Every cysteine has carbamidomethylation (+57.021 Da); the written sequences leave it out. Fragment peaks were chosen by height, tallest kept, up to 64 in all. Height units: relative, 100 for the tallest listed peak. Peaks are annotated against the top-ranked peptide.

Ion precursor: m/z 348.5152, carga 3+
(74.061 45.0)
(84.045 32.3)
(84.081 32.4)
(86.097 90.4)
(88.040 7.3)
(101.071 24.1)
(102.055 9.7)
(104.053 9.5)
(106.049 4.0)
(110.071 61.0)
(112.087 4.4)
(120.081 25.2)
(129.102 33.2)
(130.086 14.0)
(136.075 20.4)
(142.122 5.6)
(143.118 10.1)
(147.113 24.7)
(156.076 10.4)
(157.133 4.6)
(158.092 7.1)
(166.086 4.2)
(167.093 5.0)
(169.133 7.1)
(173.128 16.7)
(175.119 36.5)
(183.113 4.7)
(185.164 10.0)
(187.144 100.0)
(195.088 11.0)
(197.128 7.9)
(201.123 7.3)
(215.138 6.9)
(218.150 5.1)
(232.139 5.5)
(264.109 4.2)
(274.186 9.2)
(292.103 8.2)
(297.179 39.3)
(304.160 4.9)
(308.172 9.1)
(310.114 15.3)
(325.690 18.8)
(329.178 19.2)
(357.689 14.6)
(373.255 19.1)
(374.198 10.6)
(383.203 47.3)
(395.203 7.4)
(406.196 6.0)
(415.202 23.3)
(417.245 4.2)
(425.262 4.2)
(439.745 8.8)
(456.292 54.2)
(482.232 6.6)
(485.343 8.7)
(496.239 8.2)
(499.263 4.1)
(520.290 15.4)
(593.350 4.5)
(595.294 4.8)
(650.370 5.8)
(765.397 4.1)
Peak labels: 175.119: y1, 274.186: y2, 373.255: y3, 520.290: y4, 329.178: y5 2+, 357.689: y6 2+, 415.202: y7 2+, 215.138: b2, 158.092: y1-NH3, 456.292: y4-CH4SO, 593.350: y5-CH4SO, 297.179: y5-CH4SO 2+, 650.370: y6-CH4SO, 325.690: y6-CH4SO 2+, 765.397: y7-CH4SO, 383.203: y7-CH4SO 2+, 406.196: y7-H2O 2+, 197.128: b2-H2O, 74.061: a1, 187.144: a2, 167.093: GH-CO internal, 195.088: GH internal, 310.114: DGH internal, 86.097: imm L/I, 88.040: imm D, 104.053: imm M, 110.071: imm H, 112.087: imm R-NH3
Candidate: TLDGHM(ox)VVR
Est. probability: 0.99
Competing matches: none in contention
Monoisotopic mass: 1042.5230 Da
Error: +0.8 ppm
Share of listed intensity explained: 63%
Bond coverage: 7 of 8
Source protein: Neural cell adhesion molecule 1 (Ncam1, P13595)
Residues: 355-363
Protein's organism: Mus musculus
Measured neutral mass: 1042.524 Da

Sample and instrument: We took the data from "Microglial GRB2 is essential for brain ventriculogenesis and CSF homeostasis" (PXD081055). The origin of the sample is Mus musculus. Experimental condition: material: whole brain; genotype: wild type (Grb2 fl/fl control). Proteins were digested with trypsin. Spectra from Q Exactive Plus, fragmentation method HCD.